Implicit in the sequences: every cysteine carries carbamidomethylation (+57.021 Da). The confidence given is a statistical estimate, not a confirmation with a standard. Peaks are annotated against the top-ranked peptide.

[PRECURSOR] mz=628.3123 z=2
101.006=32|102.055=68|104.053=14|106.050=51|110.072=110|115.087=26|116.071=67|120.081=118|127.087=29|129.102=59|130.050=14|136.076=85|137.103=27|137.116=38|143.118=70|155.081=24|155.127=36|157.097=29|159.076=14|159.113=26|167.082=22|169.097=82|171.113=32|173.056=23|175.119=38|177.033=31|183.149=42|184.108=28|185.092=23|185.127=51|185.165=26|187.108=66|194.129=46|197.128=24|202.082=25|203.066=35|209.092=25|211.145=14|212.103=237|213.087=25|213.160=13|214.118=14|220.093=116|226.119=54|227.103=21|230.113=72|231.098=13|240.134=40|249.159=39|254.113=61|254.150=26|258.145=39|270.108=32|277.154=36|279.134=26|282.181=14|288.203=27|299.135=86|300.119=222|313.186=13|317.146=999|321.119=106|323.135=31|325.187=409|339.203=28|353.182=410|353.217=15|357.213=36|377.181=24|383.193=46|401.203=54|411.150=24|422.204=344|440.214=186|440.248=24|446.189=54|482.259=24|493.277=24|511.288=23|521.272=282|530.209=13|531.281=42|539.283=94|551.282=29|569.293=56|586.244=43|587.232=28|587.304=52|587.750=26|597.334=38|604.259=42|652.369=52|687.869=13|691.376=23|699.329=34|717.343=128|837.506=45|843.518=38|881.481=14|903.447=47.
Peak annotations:
* 102.06 = imm. E
* 106.05 = y1
* 143.12 = internal AV-28
* 155.08 = a2
* 159.08 = internal GT
* 159.11 = internal VS-28
* 169.10 = internal VS-18
* 171.11 = internal AV
* 184.11 = internal PN-28
* 185.17 = internal VL-28
* 187.11 = internal VS
* 202.08 = y2-18
* 203.07 = y2-17
* 209.09 = internal EP-18
* 212.10 = internal PN
* 213.09 = internal TE-18
* 213.16 = internal VL
* 220.09 = y2
* 226.12 = a3
* 227.10 = internal EP
* 231.10 = internal TE
* 240.13 = internal AVS-18
* 254.11 = b3
* 258.15 = internal AVS
* 299.14 = y3-18
* 300.12 = y3-17
* 317.15 = y3
* 325.19 = a4
* 353.18 = b4
* 357.21 = internal AVSV
* 401.20 = internal LGTE
* 422.20 = b5-18
* 440.21 = b5
* 446.19 = y4
* 511.29 = a6
* 521.27 = b6-18
* 530.21 = y5-17
* 539.28 = b6
* 586.24 = y6-18
* 587.23 = y6-17
* 604.26 = y6
* 652.37 = b7
* 691.38 = b8-18
* 699.33 = y7-18
* 717.34 = y7
* 903.45 = y9
Sequences that fit:
1) (-17.03)-QAAVSVLGTEPNS | near certain, 99%
Theoretical neutral mass: 1254.6092 Da
Precursor error: +0.7 ppm
From protein: Protoporphyrinogen oxidase (PPOX, P50336)
Location: 465-477
Observed mass: 1254.610 Da

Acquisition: The origin of the sample is Homo sapiens. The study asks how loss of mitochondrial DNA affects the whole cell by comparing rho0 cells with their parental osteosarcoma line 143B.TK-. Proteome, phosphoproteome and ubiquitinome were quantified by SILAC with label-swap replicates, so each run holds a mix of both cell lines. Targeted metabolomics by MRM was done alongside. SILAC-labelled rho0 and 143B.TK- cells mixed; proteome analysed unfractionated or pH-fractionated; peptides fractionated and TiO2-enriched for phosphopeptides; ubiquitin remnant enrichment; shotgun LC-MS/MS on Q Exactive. Fragmentation = HCD.